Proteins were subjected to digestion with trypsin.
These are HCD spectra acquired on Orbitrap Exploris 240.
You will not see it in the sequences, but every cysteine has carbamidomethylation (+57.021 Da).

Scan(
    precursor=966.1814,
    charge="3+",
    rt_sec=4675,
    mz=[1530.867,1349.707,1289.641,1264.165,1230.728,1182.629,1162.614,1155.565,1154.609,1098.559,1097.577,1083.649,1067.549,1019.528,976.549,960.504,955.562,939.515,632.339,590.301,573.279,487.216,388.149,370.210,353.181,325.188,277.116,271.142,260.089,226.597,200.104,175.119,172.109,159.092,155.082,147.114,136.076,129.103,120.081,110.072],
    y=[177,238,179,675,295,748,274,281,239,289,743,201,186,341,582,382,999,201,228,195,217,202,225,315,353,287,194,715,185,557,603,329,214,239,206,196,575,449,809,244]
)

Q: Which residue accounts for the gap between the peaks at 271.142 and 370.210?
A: The observed gap, 99.068, agrees with the residue mass of valine (V), 99.068.

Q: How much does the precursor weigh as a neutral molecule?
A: 2895.522 Da = 3 × (m/z − 1.00728).

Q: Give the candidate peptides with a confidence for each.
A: QAAVYGLGVCAEFGGSVFKPLIGEALSR
Estimated confidence: 99%

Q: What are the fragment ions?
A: 175.119 (y1+ +R), 632.339 (y6+), 955.562 (y9+ +PLI), 1083.649 (y10+ +K), 1230.728 (y11+ +F), 1530.867 (y15+), 939.515 (y18++ +AEF), 1019.528 (y19++ +C), 1097.577 (y21++ +GV), 1182.629 (y23++ +GL), 1264.165 (y24++ +Y), 200.104 (b2+ +QA), 271.142 (b3+ +A), 370.210 (b4+ +V), 590.301 (b6+ +YG), 353.181 (b4-NH3+), 1067.549 (b21-H2O++), 172.109 (a2+), 960.504 (precursor-NH3+++), 120.081 (imm(F)), 136.076 (imm(Y))
Likely co-fragmented peptide: SGDQVVYTSSFFGDELWPADKLGFTK (3+), giving 147.114 (y1+), 260.089 (b3+), 388.149 (b4+), 487.216 (b5+), 976.549 (y9+)